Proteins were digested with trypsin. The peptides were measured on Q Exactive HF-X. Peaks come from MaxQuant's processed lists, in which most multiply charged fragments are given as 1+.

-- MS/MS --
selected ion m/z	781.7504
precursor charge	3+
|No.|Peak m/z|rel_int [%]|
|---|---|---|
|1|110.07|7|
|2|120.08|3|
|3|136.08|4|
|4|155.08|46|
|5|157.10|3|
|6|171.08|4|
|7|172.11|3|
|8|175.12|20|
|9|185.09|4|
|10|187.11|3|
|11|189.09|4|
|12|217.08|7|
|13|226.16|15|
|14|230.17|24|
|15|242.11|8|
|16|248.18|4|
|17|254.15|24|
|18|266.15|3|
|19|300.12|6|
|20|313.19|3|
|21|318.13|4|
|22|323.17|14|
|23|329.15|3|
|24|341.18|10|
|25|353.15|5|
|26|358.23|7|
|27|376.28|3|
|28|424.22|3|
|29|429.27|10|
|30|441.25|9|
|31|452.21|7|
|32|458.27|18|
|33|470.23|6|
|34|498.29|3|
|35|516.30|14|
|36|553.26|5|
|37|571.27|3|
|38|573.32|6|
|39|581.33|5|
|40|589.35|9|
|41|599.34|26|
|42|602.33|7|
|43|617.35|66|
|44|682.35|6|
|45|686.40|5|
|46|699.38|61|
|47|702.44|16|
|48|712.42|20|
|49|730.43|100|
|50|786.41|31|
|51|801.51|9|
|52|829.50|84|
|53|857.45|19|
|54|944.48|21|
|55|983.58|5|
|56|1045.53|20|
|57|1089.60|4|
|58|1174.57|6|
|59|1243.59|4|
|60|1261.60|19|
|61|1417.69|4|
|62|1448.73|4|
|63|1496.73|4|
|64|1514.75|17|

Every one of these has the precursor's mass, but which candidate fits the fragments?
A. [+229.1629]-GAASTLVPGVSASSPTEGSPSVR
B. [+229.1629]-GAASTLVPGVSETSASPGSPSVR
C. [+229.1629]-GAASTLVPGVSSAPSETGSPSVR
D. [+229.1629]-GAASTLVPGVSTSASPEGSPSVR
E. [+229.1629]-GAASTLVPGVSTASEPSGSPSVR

[+229.1629]-GAASTLVPGVSETSASPGSPSVR, labeled B. For the b and y ions, the match counts are 14 for A, 19 for B, 14 for C, 14 for D and 15 for E.

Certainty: 99%
Peak annotations: 175.12 (y1), 458.27 (y4), 602.33 (y6), 699.38 (y7), 786.41 (y8), 857.45 (y9), 944.48 (y10), 1045.53 (y11), 1174.57 (y12), 1261.60 (y13), 1417.69 (y15), 1514.75 (y16), 358.23 (b2), 429.27 (b3), 516.30 (b4), 617.35 (b5), 730.43 (b6), 829.50 (b7), 983.58 (b9), 172.11 (y3-18(2+)), 441.25 (y4-17), 682.35 (y7-17), 1243.59 (y13-18), 1496.73 (y16-18), 498.29 (b4-18), 599.34 (b5-18), 712.42 (b6-18), 589.35 (a5), 702.44 (a6), 801.51 (a7), 155.08 (PG internal), 157.10 (GV internal), 171.08 (ST-18 internal), 185.09 (SP internal), 187.11 (VS internal), 189.09 (ST internal), 217.08 (SE internal), 242.11 (SPG internal), 254.15 (VPG internal), 300.12 (SET-18 internal), 318.13 (SET internal), 329.15 (SPGS internal), 341.18 (PGVS internal), 470.23 (PGVSE internal), 571.27 (PGVSET internal), 230.17 (whole tag)